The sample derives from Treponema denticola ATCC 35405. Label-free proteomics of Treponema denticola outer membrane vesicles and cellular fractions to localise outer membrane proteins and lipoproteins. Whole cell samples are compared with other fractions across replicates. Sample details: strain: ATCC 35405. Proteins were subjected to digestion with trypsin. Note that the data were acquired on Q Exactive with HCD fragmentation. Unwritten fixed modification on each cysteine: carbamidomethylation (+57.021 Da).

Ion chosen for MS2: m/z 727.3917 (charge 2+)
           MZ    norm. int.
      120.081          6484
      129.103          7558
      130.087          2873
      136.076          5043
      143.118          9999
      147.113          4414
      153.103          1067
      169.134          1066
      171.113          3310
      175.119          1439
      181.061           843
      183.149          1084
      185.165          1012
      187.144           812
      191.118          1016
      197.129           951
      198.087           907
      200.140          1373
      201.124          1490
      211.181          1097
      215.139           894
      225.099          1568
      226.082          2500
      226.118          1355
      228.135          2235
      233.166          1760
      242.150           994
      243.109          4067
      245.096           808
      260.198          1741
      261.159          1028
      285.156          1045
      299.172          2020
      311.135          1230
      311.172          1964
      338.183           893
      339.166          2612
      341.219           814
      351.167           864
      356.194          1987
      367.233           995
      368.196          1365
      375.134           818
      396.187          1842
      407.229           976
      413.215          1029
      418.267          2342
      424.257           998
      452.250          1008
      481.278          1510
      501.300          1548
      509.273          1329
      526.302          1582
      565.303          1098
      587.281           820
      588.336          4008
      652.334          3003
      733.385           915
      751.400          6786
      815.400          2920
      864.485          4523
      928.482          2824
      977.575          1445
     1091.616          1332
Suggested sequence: GIQNLLYSM[Oxidation]GTIK
P(correct): 99%
Modified residues: oxidation on M9; Elemental formula: C64H108N16O20S; Theoretical neutral mass: 1452.7647 Da; Mass error: +2.9 ppm; Explained intensity: 59%; Backbone bonds with an ion: 10 of 12; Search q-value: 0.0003; Source protein: HD domain protein (TDE_2279, Q73KD9); Protein positions: 308-320; Species: Treponema denticola; Measured neutral mass: 1452.769 Da; Residues the ladder does not order: G1-I2, G10-T11
Fragment matches: 129.103 y1-H2O+, 130.087 y1-NH3+, 136.076 Imm-Y, 143.118 a2+, 147.113 y1+, 153.103 b2-H2O+, 171.113 b2+, 260.198 y2+, 299.172 b3+, 341.219 int(NLL), 356.194 int(IQN), 396.187 b4-NH3+, 413.215 b4+, 418.267 y4+, 501.300 y5-CH4SO+, 509.273 b5-NH3+, 526.302 b5+, 565.303 y5+, 588.336 y6-CH4SO+, 652.334 y6+, 751.400 y7-CH4SO+, 815.400 y7+, 864.485 y8-CH4SO+, 928.482 y8+, 977.575 y9-CH4SO+, 1091.616 y10-CH4SO+